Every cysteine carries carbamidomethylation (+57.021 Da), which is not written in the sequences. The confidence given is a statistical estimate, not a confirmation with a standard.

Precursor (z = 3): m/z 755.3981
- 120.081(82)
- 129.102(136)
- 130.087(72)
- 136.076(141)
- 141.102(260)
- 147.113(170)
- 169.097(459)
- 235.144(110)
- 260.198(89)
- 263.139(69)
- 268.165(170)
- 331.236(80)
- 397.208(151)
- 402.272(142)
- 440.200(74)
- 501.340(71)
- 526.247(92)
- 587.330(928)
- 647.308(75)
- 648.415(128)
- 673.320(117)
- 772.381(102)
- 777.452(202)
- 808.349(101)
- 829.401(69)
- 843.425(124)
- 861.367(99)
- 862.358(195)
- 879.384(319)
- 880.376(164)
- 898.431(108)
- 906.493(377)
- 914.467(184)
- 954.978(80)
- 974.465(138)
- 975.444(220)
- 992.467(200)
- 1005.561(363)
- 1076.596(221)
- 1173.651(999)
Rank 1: YVNSQTDALVPAVEEFVAAIK (confident, 99%)
Modifications: none
Formula: C103H162N24O33
Explained intensity: 88%
Backbone bonds with an ion: 15 of 20
Residues whose order the peaks leave open: Y1-V2, N3-D7
Peak identities: {"y1 +K": 147.113, "y2 +I": 260.198, "y3 +A": 331.236, "y4 +A": 402.272, "y5 +V": 501.340, "y6 +F": 648.415, "y7 +E": 777.452, "y8 +E": 906.493, "y9 +V": 1005.561, "y10 +A": 1076.596, "y11 +P": 1173.651, "y11(2+)": 587.330, "b2 +YV": 263.139, "b7": 808.349, "b8 +A": 879.384, "b9 +L": 992.467, "y1-18": 129.102, "y1-17": 130.087, "b8-18": 861.367, "b8-17": 862.358, "b9-18": 974.465, "b9-17": 975.444, "a2": 235.144, "internal PA-28": 141.102, "internal PA": 169.097, "internal VPA": 268.165, "internal PAVE": 397.208, "internal PAVEE": 526.247, "internal PAVEEF": 673.320, "F immonium": 120.081, "Y immonium": 136.076}

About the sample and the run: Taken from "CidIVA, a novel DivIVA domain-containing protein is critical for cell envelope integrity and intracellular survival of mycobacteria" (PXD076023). FLAG immunoprecipitation from cell lysates; reduction with TCEP, alkylation with iodoacetamide, trypsin digestion 16 h at 37 °C, C18 cleanup; LC-MS/MS on Orbitrap, Proteome Discoverer results. Experimental condition: organism: Mycobacterium smegmatis; material: cell lysate immunoprecipitate; treatment: anti-FLAG pull-down; time: 12 h growth. Digestion: trypsin. Spectra were acquired by HCD fragmentation; the instrument was orbitrap.